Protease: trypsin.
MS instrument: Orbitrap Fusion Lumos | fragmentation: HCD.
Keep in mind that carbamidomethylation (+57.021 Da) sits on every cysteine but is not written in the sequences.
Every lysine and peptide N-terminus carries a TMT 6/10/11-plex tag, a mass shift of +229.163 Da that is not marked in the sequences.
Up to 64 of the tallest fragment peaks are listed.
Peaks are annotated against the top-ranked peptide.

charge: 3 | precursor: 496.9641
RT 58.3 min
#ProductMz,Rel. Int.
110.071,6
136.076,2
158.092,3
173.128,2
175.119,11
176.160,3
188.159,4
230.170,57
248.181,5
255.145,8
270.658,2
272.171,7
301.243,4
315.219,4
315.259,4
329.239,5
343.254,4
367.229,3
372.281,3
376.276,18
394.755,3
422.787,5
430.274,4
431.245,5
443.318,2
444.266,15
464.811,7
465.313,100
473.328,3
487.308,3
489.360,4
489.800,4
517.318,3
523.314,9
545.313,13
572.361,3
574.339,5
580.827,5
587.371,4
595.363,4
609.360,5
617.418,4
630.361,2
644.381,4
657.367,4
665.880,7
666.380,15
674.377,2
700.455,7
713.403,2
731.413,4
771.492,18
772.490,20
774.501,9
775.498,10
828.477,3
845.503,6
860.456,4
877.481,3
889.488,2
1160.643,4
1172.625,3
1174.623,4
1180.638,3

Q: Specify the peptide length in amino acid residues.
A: A total of 9 residues.

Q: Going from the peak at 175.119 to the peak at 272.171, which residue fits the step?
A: That is a gap of 97.052, so it matches proline (P) (residue mass 97.053).

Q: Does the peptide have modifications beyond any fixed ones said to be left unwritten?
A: No, there is none to report.

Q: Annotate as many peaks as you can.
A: {"y1 +R": 175.119, "y2 +P": 272.171, "y3^2+ +K": 315.219, "y5 +SE": 845.503, "y7^2+ +TV": 523.314, "y8 +D": 1160.643, "y8^2+": 580.827, "b1 +V": 329.239, "b2 +D": 444.266, "b3 +T": 545.313, "b4 +V": 644.381, "b5 +S": 731.413, "b6 +E": 860.456, "b7^2+ +K": 609.360, "y1-NH3": 158.092, "y2-NH3": 255.145, "y5-NH3": 828.477, "b5-H2O": 713.403, "a1": 301.243, "a3": 517.318, "int. SEK": 574.339, "whole tag": 230.170}

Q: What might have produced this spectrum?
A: VDTVSEKPR 99%

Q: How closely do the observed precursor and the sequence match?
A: Theory gives m/z 496.9644; the error is then -0.6 ppm.

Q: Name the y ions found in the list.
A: y1, y2, y3, y5, y7 and y8.